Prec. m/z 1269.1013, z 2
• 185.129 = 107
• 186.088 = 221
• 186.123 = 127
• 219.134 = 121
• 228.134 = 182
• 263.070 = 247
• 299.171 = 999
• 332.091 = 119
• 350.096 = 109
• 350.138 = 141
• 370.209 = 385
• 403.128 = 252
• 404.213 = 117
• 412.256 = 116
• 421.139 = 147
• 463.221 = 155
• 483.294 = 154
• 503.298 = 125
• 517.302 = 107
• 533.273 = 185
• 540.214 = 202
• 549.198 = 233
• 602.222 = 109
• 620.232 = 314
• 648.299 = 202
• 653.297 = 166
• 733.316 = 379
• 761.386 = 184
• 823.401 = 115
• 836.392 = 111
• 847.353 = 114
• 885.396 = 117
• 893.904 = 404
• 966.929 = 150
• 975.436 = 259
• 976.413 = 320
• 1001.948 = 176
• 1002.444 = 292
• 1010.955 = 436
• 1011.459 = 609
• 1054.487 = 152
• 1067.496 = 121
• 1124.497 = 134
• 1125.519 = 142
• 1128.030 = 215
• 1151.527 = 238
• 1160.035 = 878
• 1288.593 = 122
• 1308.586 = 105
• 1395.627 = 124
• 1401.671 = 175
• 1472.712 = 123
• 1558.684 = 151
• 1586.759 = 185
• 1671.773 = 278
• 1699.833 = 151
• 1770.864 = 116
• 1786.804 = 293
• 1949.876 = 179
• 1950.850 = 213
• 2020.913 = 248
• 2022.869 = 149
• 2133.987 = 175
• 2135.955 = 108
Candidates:
* DM[Oxidation]SAQALNEFK[Carbamidomethyl]SYLDYAINALS (prob. 0.70)
* another sequence or form (prob. 0.30)
Neutral mass: 2536.188 Da
Fragment assignments: y2 (219.134) | y4 (404.213) | y5 (517.302) | b2 (263.070) | b3 (350.096) | b4 (421.139) | b5 (549.198) | b6 (620.232) | b7 (733.316) | b8 (847.353) | b9 (976.413) | b11 (1308.586) | b12 (1395.627) | b13 (1558.684) | b14 (1671.773) | b14++ (836.392) | b15 (1786.804) | b15++ (893.904) | b16 (1949.876) | b16++ (975.436) | b17 (2020.913) | b17++ (1010.955) | b18 (2133.987) | b18++ (1067.496) | b19++ (1124.497) | b20++ (1160.035) | b3-H2O (332.091) | b4-H2O (403.128) | b6-H2O (602.222) | b15-NH3++ (885.396) | b16-NH3++ (966.929) | b17-H2O++ (1001.948) | b17-NH3++ (1002.444) | b20-NH3++ (1151.527) | internal-AL (185.129) | internal-NA (186.088) | internal-LN (228.134) | internal-ALN (299.171) | internal-DYA (350.138) | internal-AINA (370.209) | internal-INAL (412.256) | internal-LDYA (463.221) | b17++ isotope (1011.459)

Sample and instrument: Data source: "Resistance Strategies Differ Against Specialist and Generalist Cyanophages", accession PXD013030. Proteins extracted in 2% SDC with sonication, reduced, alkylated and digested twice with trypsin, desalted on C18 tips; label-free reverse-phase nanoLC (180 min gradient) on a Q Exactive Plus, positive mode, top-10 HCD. Experimental condition: organism: Synechococcus; treatment: cyanophage infection. Proteolysis was carried out with trypsin. Fragmentation | HCD.